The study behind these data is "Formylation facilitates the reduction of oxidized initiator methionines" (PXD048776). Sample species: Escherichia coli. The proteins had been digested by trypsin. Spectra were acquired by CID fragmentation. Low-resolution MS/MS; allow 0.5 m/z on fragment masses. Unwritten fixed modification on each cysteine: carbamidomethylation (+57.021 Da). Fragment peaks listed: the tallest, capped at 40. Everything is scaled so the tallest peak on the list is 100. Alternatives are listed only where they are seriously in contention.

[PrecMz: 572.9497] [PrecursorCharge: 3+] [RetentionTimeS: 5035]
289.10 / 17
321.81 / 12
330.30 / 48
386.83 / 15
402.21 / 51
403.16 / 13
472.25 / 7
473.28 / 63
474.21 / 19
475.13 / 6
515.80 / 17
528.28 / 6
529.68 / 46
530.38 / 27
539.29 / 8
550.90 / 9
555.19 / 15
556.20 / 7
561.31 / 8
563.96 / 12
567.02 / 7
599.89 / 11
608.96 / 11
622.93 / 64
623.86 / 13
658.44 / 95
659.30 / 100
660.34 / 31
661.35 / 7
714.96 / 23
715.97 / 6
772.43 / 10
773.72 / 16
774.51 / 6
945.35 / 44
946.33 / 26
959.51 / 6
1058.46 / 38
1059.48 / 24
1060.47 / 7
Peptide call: VADWTDEQIWALNR (near certain, 99%)
Molecular formula: C77H113N21O24
Calculated mass: 1715.8267 Da
Precursor error: +0.3 ppm
Protein's organism: Escherichia coli
Measured neutral mass: 1715.827 Da
Termini: one end was not made by the enzyme
Peaks accounted for:
y2	289.10
y5++	330.30
y6++	386.83
y3	402.21
y3 iso1	403.16
b4	472.25
y4	473.28
y4 iso1	474.21
b9++	529.68
b5-H2O	555.19
b5-H2O iso1	556.20
y9-H2O++	563.96
precursor-H2O+++	567.02
b10++	622.93
b11++	658.44
y5	659.30
y5 iso1	660.34
b12++	714.96
y6	772.43
y12++	773.72
b8	945.35
b8 iso1	946.33
b9	1058.46
b9 iso1	1059.48